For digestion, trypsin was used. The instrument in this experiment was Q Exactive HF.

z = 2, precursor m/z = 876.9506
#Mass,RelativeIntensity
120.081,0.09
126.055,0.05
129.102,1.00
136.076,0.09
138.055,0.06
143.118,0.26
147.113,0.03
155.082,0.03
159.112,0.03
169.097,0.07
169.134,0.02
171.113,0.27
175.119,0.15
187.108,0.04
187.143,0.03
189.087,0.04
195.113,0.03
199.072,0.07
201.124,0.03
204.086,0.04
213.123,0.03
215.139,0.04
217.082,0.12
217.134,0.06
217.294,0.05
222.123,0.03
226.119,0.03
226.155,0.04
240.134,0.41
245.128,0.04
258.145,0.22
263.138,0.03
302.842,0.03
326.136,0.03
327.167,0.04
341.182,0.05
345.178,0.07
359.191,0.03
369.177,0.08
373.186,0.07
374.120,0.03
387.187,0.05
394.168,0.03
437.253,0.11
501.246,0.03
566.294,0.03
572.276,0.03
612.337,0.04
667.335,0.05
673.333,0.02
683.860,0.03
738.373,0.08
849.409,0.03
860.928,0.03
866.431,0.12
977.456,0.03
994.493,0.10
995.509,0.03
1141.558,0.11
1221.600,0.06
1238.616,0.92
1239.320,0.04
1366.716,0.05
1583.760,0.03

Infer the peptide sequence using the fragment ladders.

Precursor at m/z 876.9506 and 2+, hence neutral mass 1751.887 Da.

y ions read from the C-terminal end; the starting point is water plus a proton (19.018):
y1 175.119: +156.101 = R
y3 437.253: +262.134 = a gap that fits V + Y (order open)
y4 566.294: +129.041 = E
y5 667.335: +101.041 = T
y6 738.373: +71.038 = A
y7 866.431: +128.058 = Q
y8 994.493: +128.062 = Q
y9 1141.558: +147.065 = F
y10 1238.616: +97.058 = P
y11 1366.716: +128.100 = K
From the last y ion up to MH+: 386.18 = residues not identified by this step

b series (read from the N-terminus; start 1.007, a proton):
b2 171.113: +170.106 = a gap that fits A + V, or G + L/I (order open)
b3 258.145: +87.032 = S
b4 387.187: +129.042 = E
b6 612.337: +225.150 = a gap that fits K + P (order open)

Partial sequence: (170.106 Da)SEKPFQQATE(262.134 Da)R.

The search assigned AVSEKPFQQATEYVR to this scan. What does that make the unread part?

170.106 Da is AV, whose residues add up to 170.106.
262.134 Da is YV, whose residues add up to 262.132.
Peptide mass: 1751.884 Da (calculated).

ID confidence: very high
Marked peaks:
| m/z | ion |
|---|---|
| 1238.62 | y10 |
| 240.13 | b3-H2O |
| 171.11 | b2 |
| 143.12 | a2 |
| 258.15 | b3 |
| 175.12 | y1 |
| 866.43 | y7 |
| 217.08 | internal SE |
| 1141.56 | y9 |
| 437.25 | y3 |
| 994.49 | y8 |
| 120.08 | imm F |
| 136.08 | imm Y |
| 369.18 | b4-H2O |
| 738.37 | y6 |
| 373.19 | internal PFQ |
| 199.07 | internal SE-H2O |
| 169.10 | internal VS-H2O |
| 345.18 | internal SEK |
| 217.13 | internal PF-CO |
| 1221.60 | y10-NH3 |
| 1366.72 | y11 |
| 387.19 | b4 |
| 667.34 | y5 |
| 327.17 | internal SEK-H2O |
| 189.09 | internal SE-CO |
| 187.11 | internal VS |
| 612.34 | b6 |
| 226.16 | internal KP |
| 245.13 | internal PF |
| 566.29 | y4 |
| 683.86 | y11^2+ |
| 849.41 | y7-NH3 |
| 359.19 | a4 |
| 977.46 | y8-NH3 |
| 501.25 | internal PFQQ |
| 263.14 | internal YV |
| 159.11 | internal VS-CO |
| 673.33 | internal PFQQAT |